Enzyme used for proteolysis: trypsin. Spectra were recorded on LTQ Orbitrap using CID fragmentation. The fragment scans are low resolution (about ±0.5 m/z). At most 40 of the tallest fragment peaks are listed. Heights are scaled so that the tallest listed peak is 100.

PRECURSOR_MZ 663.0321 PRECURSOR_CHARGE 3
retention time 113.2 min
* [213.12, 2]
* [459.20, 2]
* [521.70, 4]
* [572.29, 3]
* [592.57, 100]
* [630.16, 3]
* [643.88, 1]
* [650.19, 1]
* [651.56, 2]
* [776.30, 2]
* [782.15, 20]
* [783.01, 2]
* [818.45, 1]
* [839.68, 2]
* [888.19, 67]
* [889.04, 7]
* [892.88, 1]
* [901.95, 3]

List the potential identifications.
1) VLPDPEKVYQFVLHFR, 99%

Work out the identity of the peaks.
y3 459.20
y4 572.29
y6 818.45
y12(2+) 782.15
y13(2+) 839.68
y14(2+) 888.19
y14(3+) 592.57
y15(3+) 630.16
b2 213.12

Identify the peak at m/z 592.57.
The ion y14(3+) gives the peak at m/z 592.57; it corresponds to the last 14 residues (PDPEKVYQFVLHFR), charge 3+.